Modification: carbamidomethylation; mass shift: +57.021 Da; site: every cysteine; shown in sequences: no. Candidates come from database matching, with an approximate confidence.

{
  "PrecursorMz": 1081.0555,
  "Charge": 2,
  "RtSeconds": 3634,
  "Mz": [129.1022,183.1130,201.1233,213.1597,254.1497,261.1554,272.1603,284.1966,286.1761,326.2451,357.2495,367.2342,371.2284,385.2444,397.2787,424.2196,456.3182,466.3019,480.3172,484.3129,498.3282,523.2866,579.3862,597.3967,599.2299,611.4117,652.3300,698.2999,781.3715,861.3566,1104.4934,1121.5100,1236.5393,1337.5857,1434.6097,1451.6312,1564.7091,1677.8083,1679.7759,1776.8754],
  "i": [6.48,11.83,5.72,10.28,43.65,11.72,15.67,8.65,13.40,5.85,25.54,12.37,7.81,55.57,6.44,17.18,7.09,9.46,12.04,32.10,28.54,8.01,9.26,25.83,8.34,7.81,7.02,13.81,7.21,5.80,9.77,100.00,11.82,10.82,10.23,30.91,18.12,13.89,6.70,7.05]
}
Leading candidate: VTAIVLINTDPGGEEEVYNK [99%]
Mods: none
Elemental formula: C95H153N23O34
Calculated mass: 2160.0950 Da
Precursor error: +0.7 ppm
Bonds covered: 14 of 19
Observed mass: 2160.096 Da
Order not shown by the fragments: V1-T2, P11-E14, N19-K20
Explained peaks:
1121.5100: y10
385.2444: b4
254.1497: b3-H2O
484.3129: b5
1451.6312: y13
597.3967: b6
357.2495: a4
1564.7091: y14
424.2196: y3
272.1603: b3
1677.8083: y15
286.1761: internal TAI
367.2342: b4-H2O
183.1130: b2-H2O
1236.5393: y11
261.1554: y2
1337.5857: y12
213.1597: internal IV
1434.6097: y13-NH3
1104.4934: y10-NH3
466.3019: b5-H2O
579.3862: b6-H2O
284.1966: internal AIV
599.2299: internal PGGEEE
523.2866: y4
781.3715: y6
456.3182: a5
1776.8754: y16
652.3300: y5
129.1022: y1-H2O
397.2787: internal AIVL
326.2451: internal IVL
201.1233: b2

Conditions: The sample: organism: Metallosphaera javensis and Candidatus Micrarchaeota ARM-1; material: whole cells; treatment: co-culture with symbiont ARM-1. Cleaved with trypsin. The measurements used Orbitrap Exploris 480 as the mass spectrometer and HCD for fragmentation.